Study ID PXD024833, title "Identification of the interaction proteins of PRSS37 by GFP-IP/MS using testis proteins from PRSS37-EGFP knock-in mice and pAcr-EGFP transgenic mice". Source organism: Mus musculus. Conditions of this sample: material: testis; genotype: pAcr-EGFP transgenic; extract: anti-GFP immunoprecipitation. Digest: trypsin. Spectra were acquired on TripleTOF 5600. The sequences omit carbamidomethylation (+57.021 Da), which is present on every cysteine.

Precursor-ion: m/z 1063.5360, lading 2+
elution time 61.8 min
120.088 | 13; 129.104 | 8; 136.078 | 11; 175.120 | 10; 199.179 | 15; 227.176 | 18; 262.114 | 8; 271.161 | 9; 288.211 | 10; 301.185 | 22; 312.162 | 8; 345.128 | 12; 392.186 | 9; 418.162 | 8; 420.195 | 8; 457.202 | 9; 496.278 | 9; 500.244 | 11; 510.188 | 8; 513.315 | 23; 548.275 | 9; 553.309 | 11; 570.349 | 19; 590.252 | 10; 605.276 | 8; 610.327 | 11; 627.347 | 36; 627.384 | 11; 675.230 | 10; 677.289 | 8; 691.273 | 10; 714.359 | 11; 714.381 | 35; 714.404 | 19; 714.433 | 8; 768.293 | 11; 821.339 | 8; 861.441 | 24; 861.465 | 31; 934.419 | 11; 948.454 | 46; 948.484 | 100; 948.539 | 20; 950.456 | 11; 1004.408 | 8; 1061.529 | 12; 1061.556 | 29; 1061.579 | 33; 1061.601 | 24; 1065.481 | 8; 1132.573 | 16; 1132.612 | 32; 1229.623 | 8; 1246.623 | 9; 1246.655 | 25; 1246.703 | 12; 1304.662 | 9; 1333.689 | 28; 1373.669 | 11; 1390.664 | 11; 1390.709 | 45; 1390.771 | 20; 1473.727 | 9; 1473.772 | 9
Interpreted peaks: [(175.12, "y1"), (199.18, "a2"), (227.18, "b2"), (513.32, "y5"), (553.31, "y6-NH3"), (610.33, "y7-NH3"), (861.47, "y9"), (948.48, "y10"), (950.46, "y20++"), (1061.58, "y11"), (1132.61, "y12"), (1229.62, "y13-NH3"), (1246.66, "y13"), (1333.69, "y14"), (1390.71, "y15")]
Call: LIFGGTM[Oxidation]GSNALSFSGGPGALR (99%)
Precursor mass error: -2.4 ppm
Bond coverage: 10 of 21
Neutral mass: 2125.057 Da
Order not fixed by the main ion series: F3-M7, F14-G17, P18-L21